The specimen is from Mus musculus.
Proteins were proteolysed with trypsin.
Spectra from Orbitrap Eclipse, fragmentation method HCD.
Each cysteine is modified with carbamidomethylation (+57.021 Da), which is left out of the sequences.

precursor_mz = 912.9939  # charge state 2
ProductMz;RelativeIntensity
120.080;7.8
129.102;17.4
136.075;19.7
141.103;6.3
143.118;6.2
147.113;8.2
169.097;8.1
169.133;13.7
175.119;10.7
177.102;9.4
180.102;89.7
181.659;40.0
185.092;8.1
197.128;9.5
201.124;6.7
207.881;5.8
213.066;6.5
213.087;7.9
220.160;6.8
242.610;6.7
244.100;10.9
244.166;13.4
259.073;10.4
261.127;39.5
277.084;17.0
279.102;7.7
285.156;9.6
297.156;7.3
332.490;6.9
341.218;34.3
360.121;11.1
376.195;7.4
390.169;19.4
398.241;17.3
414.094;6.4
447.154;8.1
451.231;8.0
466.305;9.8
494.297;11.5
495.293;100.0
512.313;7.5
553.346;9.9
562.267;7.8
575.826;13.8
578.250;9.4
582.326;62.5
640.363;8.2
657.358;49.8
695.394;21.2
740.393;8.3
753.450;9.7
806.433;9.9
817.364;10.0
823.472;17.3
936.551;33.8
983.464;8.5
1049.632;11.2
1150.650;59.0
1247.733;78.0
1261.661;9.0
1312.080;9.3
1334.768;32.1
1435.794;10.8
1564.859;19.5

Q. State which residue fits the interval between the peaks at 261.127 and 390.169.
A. They sit 129.042 apart, and that matches glutamate (E) (residue mass 129.043).

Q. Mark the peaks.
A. 147.113 y(1); 244.166 y(2); 341.218 y(3); 398.241 y(4); 495.293 y(5); 582.326 y(6); 823.472 y(8); 936.551 y(9); 1049.632 y(10); 1247.733 y(12); 1334.768 y(13); 1564.859 y(15); 261.127 b(2); 390.169 b(3); 578.250 b(5); 129.102 y(1)-18; 806.433 y(8)-17; 197.128 b(2)-64; 185.092 internal-SP; 201.124 internal-IS; 259.073 internal-M(ox)E-18; 277.084 internal-M(ox)E

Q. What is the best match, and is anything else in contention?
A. IM(ox)ETSPTLLQISPGPPK (confident)